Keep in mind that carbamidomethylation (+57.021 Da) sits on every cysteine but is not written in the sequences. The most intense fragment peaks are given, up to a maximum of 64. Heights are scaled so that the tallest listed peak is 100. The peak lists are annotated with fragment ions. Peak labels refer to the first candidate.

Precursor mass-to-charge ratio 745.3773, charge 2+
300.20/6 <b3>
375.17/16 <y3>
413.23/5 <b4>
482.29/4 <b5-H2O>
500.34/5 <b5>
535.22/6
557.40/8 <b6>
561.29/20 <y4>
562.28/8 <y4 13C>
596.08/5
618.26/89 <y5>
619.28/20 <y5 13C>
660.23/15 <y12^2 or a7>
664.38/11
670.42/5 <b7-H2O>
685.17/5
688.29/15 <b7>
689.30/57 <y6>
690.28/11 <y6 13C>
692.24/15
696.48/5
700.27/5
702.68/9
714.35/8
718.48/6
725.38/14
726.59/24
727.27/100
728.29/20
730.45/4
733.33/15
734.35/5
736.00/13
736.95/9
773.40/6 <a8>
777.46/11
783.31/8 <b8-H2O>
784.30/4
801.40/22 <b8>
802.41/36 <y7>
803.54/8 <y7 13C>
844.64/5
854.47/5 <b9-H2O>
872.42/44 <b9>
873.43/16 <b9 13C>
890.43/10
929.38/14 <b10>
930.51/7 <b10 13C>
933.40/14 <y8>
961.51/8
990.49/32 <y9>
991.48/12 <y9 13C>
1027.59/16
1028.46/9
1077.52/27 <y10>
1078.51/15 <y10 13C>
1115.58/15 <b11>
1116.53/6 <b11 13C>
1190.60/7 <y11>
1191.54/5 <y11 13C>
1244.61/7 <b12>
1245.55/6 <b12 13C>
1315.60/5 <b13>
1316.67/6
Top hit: VAELSGMLAGWEAR (firm, 99%)
Modifications: none
Molecular formula: C65H104N18O20S
Calculated mass: 1488.7395 Da
Mass error: +0.4 ppm
Intensity explained: 63%
Cleavages seen: 11 of 13
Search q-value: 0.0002
From protein: Uncharacterized protein (CHLRE_06g255100v5, A0A2K3DMB8)
Neutral mass: 1488.740 Da

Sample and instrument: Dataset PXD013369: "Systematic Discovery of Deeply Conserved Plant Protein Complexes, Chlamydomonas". organism=Chlamydomonas reinhardtii. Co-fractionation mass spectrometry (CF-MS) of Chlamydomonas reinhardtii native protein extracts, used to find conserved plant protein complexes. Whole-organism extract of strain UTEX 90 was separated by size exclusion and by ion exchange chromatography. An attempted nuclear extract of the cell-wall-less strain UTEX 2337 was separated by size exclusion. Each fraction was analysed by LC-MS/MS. Experimental condition: run type: fraction series; strain: UTEX 2337 (cell wall-less); material: whole cells; extract: nuclear extract (CelLytic PN kit); method: size exclusion fractionation (BioSep-SEC-s4000), Orbitrap Fusion; fraction: 14. Proteins were subjected to digestion with trypsin. MS2 resolution: low (0.5 m/z tolerance).